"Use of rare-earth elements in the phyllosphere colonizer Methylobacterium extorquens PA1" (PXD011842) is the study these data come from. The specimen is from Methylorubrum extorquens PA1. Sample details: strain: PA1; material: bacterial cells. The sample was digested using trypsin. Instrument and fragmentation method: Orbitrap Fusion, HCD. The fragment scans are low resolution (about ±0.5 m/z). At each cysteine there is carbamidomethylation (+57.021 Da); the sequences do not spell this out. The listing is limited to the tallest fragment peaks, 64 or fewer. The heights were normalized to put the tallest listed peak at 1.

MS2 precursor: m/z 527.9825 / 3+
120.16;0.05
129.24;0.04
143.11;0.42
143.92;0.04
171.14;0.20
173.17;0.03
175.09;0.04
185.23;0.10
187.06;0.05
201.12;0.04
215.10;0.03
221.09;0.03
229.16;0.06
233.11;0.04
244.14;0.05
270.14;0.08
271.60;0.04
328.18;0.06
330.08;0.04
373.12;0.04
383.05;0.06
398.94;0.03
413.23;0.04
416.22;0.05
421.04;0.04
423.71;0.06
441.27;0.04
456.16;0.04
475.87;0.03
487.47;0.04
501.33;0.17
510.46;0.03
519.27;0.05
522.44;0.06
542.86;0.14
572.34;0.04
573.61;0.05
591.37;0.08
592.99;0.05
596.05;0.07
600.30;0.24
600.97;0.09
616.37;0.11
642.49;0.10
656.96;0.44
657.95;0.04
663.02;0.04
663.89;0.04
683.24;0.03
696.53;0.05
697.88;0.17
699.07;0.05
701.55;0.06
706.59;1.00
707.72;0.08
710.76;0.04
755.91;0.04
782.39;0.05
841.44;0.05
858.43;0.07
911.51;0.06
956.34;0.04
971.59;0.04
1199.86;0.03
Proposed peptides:
1. AVVLDLLNKDTRPK: 99%
Modified residues: none
Formula: C70H124N20O21
Precursor mass error: +0.4 ppm
Matched intensity: 59%
Bond coverage: 10 of 13
Protein: Lipoyl synthase (lipA, A9W6I4)
Protein positions: 2-15
Species: Methylorubrum extorquens
Precursor neutral mass: 1580.926 Da
Order not fixed by the main ion series: N8-K9, T11-R12, P13-K14
Identified fragments:
120.16;0.05 (unassigned)
129.24;0.04 (unassigned)
143.11;0.42 (a2)
143.92;0.04 (unassigned)
171.14;0.20 (b2)
173.17;0.03 (unassigned)
175.09;0.04 (unassigned)
185.23;0.10 (unassigned)
187.06;0.05 (unassigned)
201.12;0.04 (unassigned)
215.10;0.03 (unassigned)
221.09;0.03 (unassigned)
229.16;0.06 (unassigned)
233.11;0.04 (unassigned)
244.14;0.05 (y2)
270.14;0.08 (b3)
271.60;0.04 (unassigned)
328.18;0.06 (unassigned)
330.08;0.04 (unassigned)
373.12;0.04 (unassigned)
383.05;0.06 (unassigned)
398.94;0.03 (unassigned)
413.23;0.04 (unassigned)
416.22;0.05 (unassigned)
421.04;0.04 (unassigned)
423.71;0.06 (unassigned)
441.27;0.04 (unassigned)
456.16;0.04 (unassigned)
475.87;0.03 (unassigned)
487.47;0.04 (unassigned)
501.33;0.17 (y4)
510.46;0.03 (unassigned)
519.27;0.05 (unassigned)
522.44;0.06 (unassigned)
542.86;0.14 (y9^2)
572.34;0.04 (unassigned)
573.61;0.05 (unassigned)
591.37;0.08 (y10-H2O^2)
592.99;0.05 (unassigned)
596.05;0.07 (unassigned)
600.30;0.24 (y10^2)
600.97;0.09 (unassigned)
616.37;0.11 (y5)
642.49;0.10 (unassigned)
656.96;0.44 (y11^2)
657.95;0.04 (unassigned)
663.02;0.04 (unassigned)
663.89;0.04 (unassigned)
683.24;0.03 (unassigned)
696.53;0.05 (unassigned)
697.88;0.17 (y12-NH3^2 or y12-H2O^2)
699.07;0.05 (unassigned)
701.55;0.06 (unassigned)
706.59;1.00 (y12^2)
707.72;0.08 (unassigned)
710.76;0.04 (unassigned)
755.91;0.04 (y13^2)
782.39;0.05 (unassigned)
841.44;0.05 (y7-NH3)
858.43;0.07 (y7)
911.51;0.06 (unassigned)
956.34;0.04 (unassigned)
971.59;0.04 (y8)
1199.86;0.03 (unassigned)